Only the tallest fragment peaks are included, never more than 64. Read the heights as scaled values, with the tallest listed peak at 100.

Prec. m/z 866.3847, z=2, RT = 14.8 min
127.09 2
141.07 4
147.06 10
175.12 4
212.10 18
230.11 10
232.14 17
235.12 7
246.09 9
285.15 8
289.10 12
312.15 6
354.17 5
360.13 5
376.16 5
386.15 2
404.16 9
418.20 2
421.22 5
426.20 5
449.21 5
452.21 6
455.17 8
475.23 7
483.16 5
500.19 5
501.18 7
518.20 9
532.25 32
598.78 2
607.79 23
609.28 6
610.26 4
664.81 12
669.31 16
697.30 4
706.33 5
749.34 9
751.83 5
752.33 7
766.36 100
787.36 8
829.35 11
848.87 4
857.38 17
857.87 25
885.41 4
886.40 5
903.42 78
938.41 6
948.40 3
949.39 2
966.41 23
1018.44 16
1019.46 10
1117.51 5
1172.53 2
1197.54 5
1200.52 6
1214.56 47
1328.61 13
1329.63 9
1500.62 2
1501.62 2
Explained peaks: none
Best candidate: unassigned
Observed mass: 1730.755 Da

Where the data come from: The protein sample was treated with trypsin for digestion. Dissociation method: HCD.